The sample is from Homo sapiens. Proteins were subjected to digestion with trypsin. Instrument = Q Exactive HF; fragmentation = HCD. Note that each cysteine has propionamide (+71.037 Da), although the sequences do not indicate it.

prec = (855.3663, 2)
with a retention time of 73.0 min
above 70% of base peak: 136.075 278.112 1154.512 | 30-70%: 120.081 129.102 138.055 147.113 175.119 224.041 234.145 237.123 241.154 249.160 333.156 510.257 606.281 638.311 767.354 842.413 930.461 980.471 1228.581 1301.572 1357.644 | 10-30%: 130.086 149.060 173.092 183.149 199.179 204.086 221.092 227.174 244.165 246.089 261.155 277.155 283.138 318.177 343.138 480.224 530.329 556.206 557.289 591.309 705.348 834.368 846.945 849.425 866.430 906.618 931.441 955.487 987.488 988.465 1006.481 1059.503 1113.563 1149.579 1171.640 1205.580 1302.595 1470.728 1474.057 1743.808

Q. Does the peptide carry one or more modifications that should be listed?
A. None.

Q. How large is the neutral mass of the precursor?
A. By the relation M = (m/z − 1.00728) × 2, M is 1708.718 Da.

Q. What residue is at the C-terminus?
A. Lysine, symbol K.

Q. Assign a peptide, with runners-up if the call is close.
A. YGGMFCNVEGAFESK
Match probability: 99%

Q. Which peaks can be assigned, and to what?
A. F immonium 120.08; y1-H2O 129.10; y1-NH3 130.09; Y immonium 136.08; y1 147.11; b2 221.09; y2 234.15; int. GGM 246.09; b3 278.11; y4 510.26; y6 638.31; y7 767.35; y8 866.43; y9 980.47; y10 1154.51; y11 1301.57

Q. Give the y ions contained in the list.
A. y1, y2, y4, y6, y7, y8, y9, y10 and y11.

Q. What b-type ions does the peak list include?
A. b2 and b3.